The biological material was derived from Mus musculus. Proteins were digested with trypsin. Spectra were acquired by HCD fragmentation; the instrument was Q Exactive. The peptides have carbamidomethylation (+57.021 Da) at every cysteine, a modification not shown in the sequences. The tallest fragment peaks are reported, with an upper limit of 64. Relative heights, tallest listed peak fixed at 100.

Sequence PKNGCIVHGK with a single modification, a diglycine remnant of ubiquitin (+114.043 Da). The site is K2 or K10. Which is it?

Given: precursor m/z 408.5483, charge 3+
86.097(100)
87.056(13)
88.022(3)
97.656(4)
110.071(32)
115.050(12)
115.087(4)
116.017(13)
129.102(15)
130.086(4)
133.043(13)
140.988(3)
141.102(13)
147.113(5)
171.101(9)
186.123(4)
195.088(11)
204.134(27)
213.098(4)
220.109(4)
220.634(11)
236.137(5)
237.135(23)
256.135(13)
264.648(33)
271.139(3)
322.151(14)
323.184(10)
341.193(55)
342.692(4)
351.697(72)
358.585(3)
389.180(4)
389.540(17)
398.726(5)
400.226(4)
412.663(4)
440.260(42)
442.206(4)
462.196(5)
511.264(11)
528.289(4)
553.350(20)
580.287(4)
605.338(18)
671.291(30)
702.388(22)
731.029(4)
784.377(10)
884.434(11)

PK(gg)NGCIVHGK, with K2 as the site. Evidence: y3 at 341.193, y4 at 440.260 and b5 at 671.291. Fits K2. Does not fit K10.

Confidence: secure, 99%
Ions assigned: imm L/I = 86.097, y3 = 341.193, y4 = 440.260, imm H = 110.071, b5 = 671.291, y2 = 204.134, int. VH = 237.135, y5 = 553.350, y1-H2O = 129.102, imm N = 87.056, imm C(cam) = 133.043, b4^2+ = 256.135, b4 = 511.264, y4^2+ = 220.634, y8 = 884.434, int. HG = 195.088, b6 = 784.377, y3-H2O = 323.184, y3^2+ = 171.101, y1 = 147.113, y1-NH3 = 130.086, y2-H2O = 186.123